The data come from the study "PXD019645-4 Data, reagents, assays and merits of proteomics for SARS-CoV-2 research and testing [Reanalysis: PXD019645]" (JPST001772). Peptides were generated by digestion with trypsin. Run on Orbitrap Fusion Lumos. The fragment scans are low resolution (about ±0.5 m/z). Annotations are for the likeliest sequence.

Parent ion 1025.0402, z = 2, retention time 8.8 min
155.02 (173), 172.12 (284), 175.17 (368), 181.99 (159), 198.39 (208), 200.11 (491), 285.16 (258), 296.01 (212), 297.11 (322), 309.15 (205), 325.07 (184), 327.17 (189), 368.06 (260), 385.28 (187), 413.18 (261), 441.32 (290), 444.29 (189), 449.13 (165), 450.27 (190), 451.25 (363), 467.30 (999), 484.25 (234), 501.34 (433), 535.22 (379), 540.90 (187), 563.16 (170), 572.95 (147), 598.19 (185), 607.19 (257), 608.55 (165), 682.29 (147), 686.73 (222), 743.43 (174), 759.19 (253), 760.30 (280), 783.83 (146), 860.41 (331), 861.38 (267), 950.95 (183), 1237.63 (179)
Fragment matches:
175.17,y1
501.34,y4
860.41,y8
1237.63,y11
200.11,b2
484.25,b5
181.99,b2-18
467.30,b5-17
172.12,a2
285.16,a3 or y2-18
What it could be: {"QALNGLSQLTYTSGNPTKR": "probable, 90%"}
Mods: none | Calculated monoisotopic mass: 2048.0651 Da | Error: +0.4 ppm | Explained intensity: 36% | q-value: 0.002 | Observed mass: 2048.066 Da